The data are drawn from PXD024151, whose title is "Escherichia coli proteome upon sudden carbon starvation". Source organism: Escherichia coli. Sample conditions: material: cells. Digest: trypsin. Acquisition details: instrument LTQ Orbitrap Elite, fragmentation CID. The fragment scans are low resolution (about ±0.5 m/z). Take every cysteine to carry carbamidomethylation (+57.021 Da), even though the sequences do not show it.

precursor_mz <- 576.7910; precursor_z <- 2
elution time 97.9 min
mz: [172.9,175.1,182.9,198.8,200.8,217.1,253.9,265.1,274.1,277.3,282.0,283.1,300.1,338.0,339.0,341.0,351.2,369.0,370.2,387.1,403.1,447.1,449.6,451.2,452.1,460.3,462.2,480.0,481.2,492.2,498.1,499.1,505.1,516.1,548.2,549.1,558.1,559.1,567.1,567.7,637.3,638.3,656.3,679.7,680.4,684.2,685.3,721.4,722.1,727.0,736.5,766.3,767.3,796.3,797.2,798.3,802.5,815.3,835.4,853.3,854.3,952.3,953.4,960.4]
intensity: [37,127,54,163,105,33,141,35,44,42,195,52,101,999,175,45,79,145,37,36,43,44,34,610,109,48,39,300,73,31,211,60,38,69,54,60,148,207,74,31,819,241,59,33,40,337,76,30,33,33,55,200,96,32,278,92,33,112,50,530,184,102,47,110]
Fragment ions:
ion	m/z
a2	172.9
y1	175.1
b3-H2O	282.0
b3	300.1
y2	338.0
b4	387.1
y3	451.2
y3 iso1	452.1
b5-H2O	498.1
b5-H2O iso1	499.1
b5	516.1
precursor-H2O^2+	567.7
y4	637.3
y4 iso1	638.3
b6-H2O	684.2
b6-H2O iso1	685.3
y5	766.3
y5 iso1	767.3
b7-H2O	797.2
b7-H2O iso1	798.3
b7	815.3
y6-H2O	835.4
y6	853.3
y6 iso1	854.3
y7	952.3
y7 iso1	953.4
b8-H2O	960.4
Peptide candidates:
  EAVSEWLYR, 99%
Theoretical neutral mass: 1151.5611 Da
Precursor mass error: +5.5 ppm
Explained intensity: 69%
Backbone bonds with an ion: 7 of 8
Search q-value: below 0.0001
Measured neutral mass: 1151.567 Da
Residues the ladder does not order: E1-A2